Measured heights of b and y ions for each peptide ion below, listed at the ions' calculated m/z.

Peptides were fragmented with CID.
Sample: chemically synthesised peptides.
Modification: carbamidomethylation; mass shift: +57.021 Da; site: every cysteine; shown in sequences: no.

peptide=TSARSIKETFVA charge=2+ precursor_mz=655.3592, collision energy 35
189.087 ... 2 b2
189.123 ... 2 y2
260.124 ... 1 b3
336.192 ... 2 y3
372.722 ... 6 b7^2+
404.234 ... 1 y7^2+
416.225 ... 11 b4
437.239 ... 12 y4
437.243 ... 12 b8^2+
487.767 ... 19 b9^2+
503.257 ... 7 b5
561.301 ... 39 b10^2+
561.319 ... 39 y10^2+
566.282 ... 27 y5
604.835 ... 2 y11^2+
610.835 ... 100 b11^2+
616.341 ... 84 b6
694.377 ... 6 y6
744.436 ... 47 b7
807.461 ... 2 y7
873.479 ... 38 b8
894.493 ... 3 y8
974.527 ... 13 b9
1050.594 ... 1 y9
1121.595 ... 8 b10
1121.631 ... 8 y10
1208.663 ... 1 y11
1220.663 ... 1 b11

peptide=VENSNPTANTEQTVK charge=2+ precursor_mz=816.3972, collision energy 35
229.118 ... 1 b2
246.181 ... 1 y2
343.161 ... 3 b3
347.229 ... 3 y3
410.214 ... 1 y7^2+
430.193 ... 2 b4
475.287 ... 3 y4
496.256 ... 1 y9^2+
544.236 ... 19 b5
601.804 ... 2 y11^2+
604.330 ... 3 y5
641.289 ... 1 b6
645.320 ... 1 y12^2+
702.342 ... 11 y13^2+
705.378 ... 7 y6
742.337 ... 2 b7
766.863 ... 2 y14^2+
819.421 ... 1 y7
890.458 ... 9 y8
927.417 ... 2 b9
991.505 ... 4 y9
1028.464 ... 1 b10
1088.558 ... 100 y10
1157.507 ... 2 b11
1202.601 ... 9 y11
1285.566 ... 2 b12
1289.633 ... 4 y12
1386.613 ... 1 b13
1403.676 ... 1 y13
1485.682 ... 3 b14

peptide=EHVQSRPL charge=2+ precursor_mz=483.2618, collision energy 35
229.155 ... 35 y2
267.109 ... 35 b2
350.211 ... 1 y6^2+
366.177 ... 35 b3
369.188 ... 4 b6^2+
385.256 ... 17 y3
417.714 ... 6 b7^2+
418.741 ... 26 y7^2+
472.288 ... 47 y4
494.236 ... 7 b4
581.268 ... 3 b5
600.346 ... 91 y5
699.415 ... 100 y6
737.369 ... 24 b6
834.422 ... 1 b7
836.474 ... 1 y7

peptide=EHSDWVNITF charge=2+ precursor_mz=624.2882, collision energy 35
267.109 ... 36 b2
267.134 ... 36 y2
328.127 ... 1 b5^2+
354.141 ... 1 b3
380.218 ... 3 y3
434.683 ... 1 b7^2+
469.168 ... 2 b4
491.225 ... 24 b8^2+
494.261 ... 13 y4
541.749 ... 100 b9^2+
559.767 ... 1 y9^2+
593.329 ... 6 y5
655.247 ... 5 b5
754.315 ... 20 b6
779.409 ... 1 y6
868.358 ... 12 b7
894.436 ... 1 y7
981.442 ... 62 b8
981.468 ... 62 y8
1082.490 ... 18 b9
1118.526 ... 1 y9

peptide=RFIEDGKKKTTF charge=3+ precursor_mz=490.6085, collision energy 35
152.592 ... 1 b2^2+
166.086 ... 5 y1
209.134 ... 1 b3^2+
267.134 ... 3 y2
304.177 ... 2 b2
312.689 ... 1 y5^2+
331.169 ... 1 b5^2+
368.182 ... 2 y3
376.737 ... 2 y6^2+
405.248 ... 100 y7^2+
417.261 ... 5 b3
423.727 ... 5 b7^2+
462.761 ... 32 y8^2+
496.277 ... 2 y4
527.282 ... 1 y9^2+
546.303 ... 22 b4
551.822 ... 9 b9^2+
583.824 ... 1 y10^2+
602.346 ... 4 b10^2+
624.372 ... 13 y5
652.870 ... 8 b11^2+
657.359 ... 2 y11^2+
661.330 ... 77 b5
718.352 ... 4 b6
752.466 ... 1 y6
809.488 ... 1 y7
846.447 ... 3 b7
924.515 ... 1 y8
974.542 ... 1 b8
1053.557 ... 1 y9

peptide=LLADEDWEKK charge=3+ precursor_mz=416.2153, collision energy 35
138.108 ... 1 y2^2+
147.113 ... 1 y1
227.175 ... 13 b2
275.208 ... 2 y2
295.668 ... 4 y4^2+
298.213 ... 1 b3
353.182 ... 2 y5^2+
404.250 ... 2 y3
475.217 ... 2 y7^2+
510.735 ... 100 y8^2+
542.282 ... 1 b5
550.767 ... 1 b9^2+
567.277 ... 34 y9^2+
590.330 ... 1 y4
657.309 ... 1 b6
705.357 ... 1 y5
834.399 ... 1 y6
843.388 ... 1 b7
972.431 ... 1 b8

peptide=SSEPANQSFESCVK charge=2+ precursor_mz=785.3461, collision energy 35
246.181 ... 1 y2
304.114 ... 1 b3
401.167 ... 1 b4
406.212 ... 2 y3
428.697 ... 1 y7^2+
472.204 ... 1 b5
493.244 ... 7 y4
549.748 ... 1 y9^2+
585.266 ... 1 y10^2+
586.247 ... 2 b6
622.286 ... 6 y5
633.793 ... 100 y11^2+
698.314 ... 10 y12^2+
714.305 ... 5 b7
769.355 ... 6 y6
801.337 ... 1 b8
856.387 ... 18 y7
948.406 ... 2 b9
984.445 ... 8 y8
1077.448 ... 4 b10
1098.488 ... 8 y9
1164.480 ... 1 b11
1169.526 ... 2 y10
1266.578 ... 16 y11
1395.621 ... 1 y12
1423.579 ... 4 b13

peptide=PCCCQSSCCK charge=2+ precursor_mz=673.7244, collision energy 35
258.091 ... 30 b2
321.123 ... 4 y5^2+
418.121 ... 11 b3
467.174 ... 22 y3
554.206 ... 34 y4
578.152 ... 24 b4
625.198 ... 21 y9^2+
641.238 ... 86 y5
706.211 ... 16 b5
769.297 ... 11 y6
793.243 ... 18 b6
880.275 ... 10 b7
929.327 ... 42 y7
1089.358 ... 100 y8
1200.336 ... 8 b9
1249.389 ... 29 y9

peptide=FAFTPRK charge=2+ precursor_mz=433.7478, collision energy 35
147.113 ... 1 y1
219.113 ... 36 b2
251.161 ... 1 y4^2+
303.214 ... 1 y2
324.695 ... 38 y5^2+
360.214 ... 32 y6^2+
360.695 ... 32 b6^2+
366.181 ... 7 b3
400.267 ... 37 y3
467.229 ... 5 b4
501.314 ... 40 y4
648.383 ... 100 y5
719.420 ... 8 y6
720.383 ... 7 b6

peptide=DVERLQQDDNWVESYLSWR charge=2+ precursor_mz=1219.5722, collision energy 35
344.145 ... 1 b3
361.198 ... 1 y2
448.230 ... 3 y3
500.246 ... 4 b4
550.254 ... 1 b9^2+
561.314 ... 3 y4
607.276 ... 1 b10^2+
613.304 ... 2 y9^2+
613.330 ... 2 b5
670.325 ... 1 y10^2+
700.315 ... 1 b11^2+
724.378 ... 6 y5
727.839 ... 1 y11^2+
741.389 ... 5 b6
749.850 ... 1 b12^2+
785.352 ... 1 y12^2+
811.410 ... 34 y6
814.371 ... 1 b13^2+
849.381 ... 1 y13^2+
869.448 ... 15 b7
913.411 ... 2 y14^2+
939.419 ... 1 b15^2+
940.452 ... 11 y7
984.474 ... 77 b8
995.961 ... 1 b16^2+
1039.477 ... 16 b17^2+
1039.521 ... 16 y8
1099.501 ... 95 b9
1132.516 ... 1 b18^2+
1213.544 ... 1 b10
1225.600 ... 4 y9
1339.643 ... 100 y10
1399.624 ... 5 b11
1454.670 ... 55 y11
1498.692 ... 7 b12
1569.697 ... 7 y12
1627.735 ... 18 b13
1697.755 ... 4 y13
1714.767 ... 1 b14
1825.814 ... 2 y14
1877.830 ... 3 b15
1938.898 ... 3 y15
1990.914 ... 3 b16

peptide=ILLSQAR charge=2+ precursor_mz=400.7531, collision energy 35
175.119 ... 1 y1
227.175 ... 49 b2
246.156 ... 3 y2
287.669 ... 2 y5^2+
340.259 ... 9 b3
344.211 ... 1 y6^2+
374.215 ... 3 y3
427.292 ... 1 b4
461.247 ... 19 y4
555.350 ... 1 b5
574.331 ... 100 y5
626.387 ... 1 b6
687.415 ... 4 y6

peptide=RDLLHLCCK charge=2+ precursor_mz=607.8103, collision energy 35
249.655 ... 1 b4^2+
272.135 ... 25 b2
307.143 ... 34 y2
318.185 ... 12 b5^2+
359.162 ... 3 y5^2+
374.727 ... 10 b6^2+
385.219 ... 12 b3
454.742 ... 35 b7^2+
467.174 ... 74 y3
472.246 ... 1 y7^2+
498.303 ... 66 b4
529.760 ... 2 y8^2+
534.758 ... 40 b8^2+
580.258 ... 73 y4
635.362 ... 89 b5
717.317 ... 45 y5
748.446 ... 100 b6
830.401 ... 10 y6
908.477 ... 37 b7
943.485 ... 27 y7
1058.512 ... 6 y8
1068.508 ... 9 b8